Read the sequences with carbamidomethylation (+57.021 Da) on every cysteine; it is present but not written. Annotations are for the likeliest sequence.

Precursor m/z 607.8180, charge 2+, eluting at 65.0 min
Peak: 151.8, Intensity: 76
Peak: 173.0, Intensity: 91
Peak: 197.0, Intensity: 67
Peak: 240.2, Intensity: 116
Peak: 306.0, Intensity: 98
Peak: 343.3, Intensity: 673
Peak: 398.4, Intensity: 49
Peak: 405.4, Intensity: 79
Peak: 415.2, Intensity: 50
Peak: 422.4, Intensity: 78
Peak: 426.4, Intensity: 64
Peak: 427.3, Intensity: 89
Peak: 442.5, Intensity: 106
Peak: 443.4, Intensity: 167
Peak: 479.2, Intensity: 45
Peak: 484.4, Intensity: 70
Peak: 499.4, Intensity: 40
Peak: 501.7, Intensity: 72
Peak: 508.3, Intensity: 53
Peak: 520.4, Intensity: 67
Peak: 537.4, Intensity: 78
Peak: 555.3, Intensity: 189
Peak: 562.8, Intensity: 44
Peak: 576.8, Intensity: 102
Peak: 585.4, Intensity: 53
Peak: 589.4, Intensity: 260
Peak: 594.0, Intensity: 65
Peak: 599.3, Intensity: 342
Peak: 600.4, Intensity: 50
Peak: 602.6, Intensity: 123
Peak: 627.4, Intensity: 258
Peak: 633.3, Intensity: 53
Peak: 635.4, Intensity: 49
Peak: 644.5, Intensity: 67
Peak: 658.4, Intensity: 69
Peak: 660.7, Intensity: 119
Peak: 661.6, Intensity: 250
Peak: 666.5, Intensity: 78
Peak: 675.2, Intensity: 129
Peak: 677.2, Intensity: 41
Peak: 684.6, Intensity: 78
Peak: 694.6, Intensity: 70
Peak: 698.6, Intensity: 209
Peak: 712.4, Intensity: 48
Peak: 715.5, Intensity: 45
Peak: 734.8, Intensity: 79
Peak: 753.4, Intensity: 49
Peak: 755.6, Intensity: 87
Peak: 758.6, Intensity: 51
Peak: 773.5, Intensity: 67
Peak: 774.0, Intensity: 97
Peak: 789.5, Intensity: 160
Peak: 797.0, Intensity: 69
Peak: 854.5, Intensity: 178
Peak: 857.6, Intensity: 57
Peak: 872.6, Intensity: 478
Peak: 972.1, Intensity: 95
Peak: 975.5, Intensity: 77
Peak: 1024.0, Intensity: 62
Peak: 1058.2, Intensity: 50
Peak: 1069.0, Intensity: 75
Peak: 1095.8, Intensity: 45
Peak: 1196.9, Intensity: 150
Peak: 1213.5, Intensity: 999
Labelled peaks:
343.3 y3+ +PVK
442.5 y4+ +V
589.4 y5+ +F
789.5 y7+ +EA
975.5 y9+ +GE
240.2 b2+ +[Gln->pyro-Glu]-QK
426.4 b4+ +GE
555.3 b5+ +E
773.5 b7+ +AF
872.6 b8+ +V
537.4 b5-H2O+
854.5 b8-H2O+
398.4 a4+
Proposed peptide: [Gln->pyro-Glu]-QKGEEAFVPVK, confident
Modifications: cyclisation to pyroglutamate on the N-terminus
Precursor mass error: -10.6 ppm
Intensity explained: 31%
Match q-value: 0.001
From protein: Stress response protein (dnl_33180, A0A975GH78)
Residues: 12-22
Neutral mass: 1213.621 Da
Residues whose order the peaks leave open: Q1-K2, G3-E4, P9-K11

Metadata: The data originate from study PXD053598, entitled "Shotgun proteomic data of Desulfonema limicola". Organism: Desulfonema limicola str. Jadebusen. Enzyme: trypsin. For these measurements the instrument was Bruker Daltonics amaZon series. Fragment tolerance: 0.5 m/z.